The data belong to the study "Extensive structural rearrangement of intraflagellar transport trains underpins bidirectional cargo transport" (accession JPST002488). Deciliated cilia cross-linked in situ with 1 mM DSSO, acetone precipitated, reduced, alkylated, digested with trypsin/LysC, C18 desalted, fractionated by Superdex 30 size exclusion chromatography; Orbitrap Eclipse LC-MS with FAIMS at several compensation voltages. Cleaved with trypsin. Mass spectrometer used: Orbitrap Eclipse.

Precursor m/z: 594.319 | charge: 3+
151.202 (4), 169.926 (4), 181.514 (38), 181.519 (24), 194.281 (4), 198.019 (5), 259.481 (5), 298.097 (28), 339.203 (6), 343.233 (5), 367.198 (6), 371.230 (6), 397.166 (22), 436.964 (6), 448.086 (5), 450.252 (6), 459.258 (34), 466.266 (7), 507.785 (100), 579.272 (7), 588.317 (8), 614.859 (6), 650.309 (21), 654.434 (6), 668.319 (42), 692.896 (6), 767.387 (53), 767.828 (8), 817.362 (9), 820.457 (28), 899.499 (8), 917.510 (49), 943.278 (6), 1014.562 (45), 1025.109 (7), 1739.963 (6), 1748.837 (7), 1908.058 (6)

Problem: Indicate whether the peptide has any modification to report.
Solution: Yes. On the peptide: carbamidomethylation on C1.

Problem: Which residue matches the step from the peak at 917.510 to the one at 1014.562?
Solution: Gap of 97.052 observed, consistent with residue mass 97.053 for proline (P).

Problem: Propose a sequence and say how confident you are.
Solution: {"C[Carbamidomethyl]HVISAVPPPKEVYGK": "confident"}

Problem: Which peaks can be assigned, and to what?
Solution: 298.097 -> b2, 367.198 -> y3, 371.230 -> internal VISA, 397.166 -> b3, 450.252 -> y8-H2O^2, 459.258 -> y8^2, 466.266 -> y4, 507.785 -> y9^2, 579.272 -> b5-H2O, 588.317 -> p-H2O^3, 650.309 -> b6-H2O, 668.319 -> b6, 692.896 -> y13^2, 767.387 -> b7, 820.457 -> y7, 899.499 -> y8-H2O, 917.510 -> y8, 1014.562 -> y9

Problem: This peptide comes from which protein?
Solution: adenylate kinase (CHLRE_01g029750v5, A0A2K3E6L7), residues 1099 to 1114.

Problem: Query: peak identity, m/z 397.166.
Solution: m/z 397.166 is b3: the first 3 residues (CHV), charge 1+.

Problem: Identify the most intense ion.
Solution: Ion: y9^2. m/z: 507.785. Corresponds to the last 9 residues (PPPKEVYGK), charge 2+.